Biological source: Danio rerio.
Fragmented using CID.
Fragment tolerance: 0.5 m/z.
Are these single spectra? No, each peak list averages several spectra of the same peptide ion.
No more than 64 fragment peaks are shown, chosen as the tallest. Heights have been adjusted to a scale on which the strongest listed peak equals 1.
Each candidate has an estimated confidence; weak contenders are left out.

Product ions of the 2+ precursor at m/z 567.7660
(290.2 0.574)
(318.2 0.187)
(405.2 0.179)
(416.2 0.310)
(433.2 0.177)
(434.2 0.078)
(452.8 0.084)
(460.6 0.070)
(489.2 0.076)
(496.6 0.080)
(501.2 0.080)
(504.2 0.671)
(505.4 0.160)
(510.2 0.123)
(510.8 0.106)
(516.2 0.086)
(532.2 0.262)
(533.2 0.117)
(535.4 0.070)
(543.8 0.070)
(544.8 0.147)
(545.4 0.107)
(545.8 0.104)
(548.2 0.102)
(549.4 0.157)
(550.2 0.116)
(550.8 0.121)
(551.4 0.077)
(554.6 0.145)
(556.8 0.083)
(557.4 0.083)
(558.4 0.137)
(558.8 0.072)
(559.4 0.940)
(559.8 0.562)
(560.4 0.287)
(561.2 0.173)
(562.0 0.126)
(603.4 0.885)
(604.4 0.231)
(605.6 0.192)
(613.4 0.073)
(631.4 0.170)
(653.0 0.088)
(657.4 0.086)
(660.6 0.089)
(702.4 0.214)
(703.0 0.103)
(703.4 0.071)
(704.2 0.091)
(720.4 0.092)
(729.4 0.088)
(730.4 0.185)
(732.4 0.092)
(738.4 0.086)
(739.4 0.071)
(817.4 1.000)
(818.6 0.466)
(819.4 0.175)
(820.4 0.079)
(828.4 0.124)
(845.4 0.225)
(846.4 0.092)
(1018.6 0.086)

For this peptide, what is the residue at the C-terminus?
Arginine, R.

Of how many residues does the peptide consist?
9 amino acid residues.

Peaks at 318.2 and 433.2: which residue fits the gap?
Gap 115.0: aspartate (D), residue mass 115.0.

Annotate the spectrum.
504.2 y4, 603.4 y5, 702.4 y6, 817.4 y7, 318.2 b2, 433.2 b3, 532.2 b4, 631.4 b5, 730.4 b6, 845.4 b7, 613.4 b5-H2O, 290.2 y2 or a2, 405.2 y3 or a3, 558.8 precursor-H2O^2+, 505.4 y4 M+1, 533.2 b4 M+1, 604.4 y5 M+1, 818.6 y7 M+1, 846.4 b7 M+1

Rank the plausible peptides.
WMDVVVDDR (0.99)